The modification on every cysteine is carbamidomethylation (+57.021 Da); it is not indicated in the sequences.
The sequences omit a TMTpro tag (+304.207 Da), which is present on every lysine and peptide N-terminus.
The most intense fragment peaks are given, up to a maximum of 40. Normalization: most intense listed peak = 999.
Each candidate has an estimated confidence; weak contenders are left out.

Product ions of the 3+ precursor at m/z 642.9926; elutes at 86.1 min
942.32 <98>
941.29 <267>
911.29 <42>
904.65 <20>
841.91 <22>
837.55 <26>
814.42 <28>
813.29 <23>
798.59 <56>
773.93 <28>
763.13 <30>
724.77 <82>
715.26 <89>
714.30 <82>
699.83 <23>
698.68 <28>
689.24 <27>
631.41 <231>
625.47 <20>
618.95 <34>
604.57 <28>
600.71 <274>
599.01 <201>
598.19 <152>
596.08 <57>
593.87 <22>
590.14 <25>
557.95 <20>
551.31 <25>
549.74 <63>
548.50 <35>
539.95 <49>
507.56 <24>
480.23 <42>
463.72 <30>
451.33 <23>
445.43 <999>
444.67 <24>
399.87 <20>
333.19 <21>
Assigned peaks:
333.19	y3 +SAR
480.23	y4 +F
551.31	y5 +A
714.30	y6 +Y
813.29	y7 +V
600.71	y11++
724.77	b11++
598.19	b9-H2O++
715.26	b11-H2O++
Candidates:
1. LS[Phospho]AAAQSTVYAFSAR	more likely than not
2. LSAAAQS[Phospho]TVYAFSAR	less likely
Positional isomers that this scan does not fully resolve.
From protein: Glutathione peroxidase 1 (Gpx1, P11352) | Location: 6-20 | Taxon: Mus musculus

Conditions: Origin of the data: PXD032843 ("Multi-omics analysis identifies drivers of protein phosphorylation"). The analysed material came from Mus musculus. Conditions of this sample: strain: Collaborative Cross strains (mixed in multiplex); material: kidney; treatment: fasted 6 hours; extract: Fe-NTA phosphopeptide enrichment; multiplexed samples: male and female mice of 58 Collaborative Cross strains plus pooled reference. The peptides result from digestion with trypsin. MS/MS fragmentation: CID. Low-resolution MS/MS; allow 0.5 m/z on fragment masses.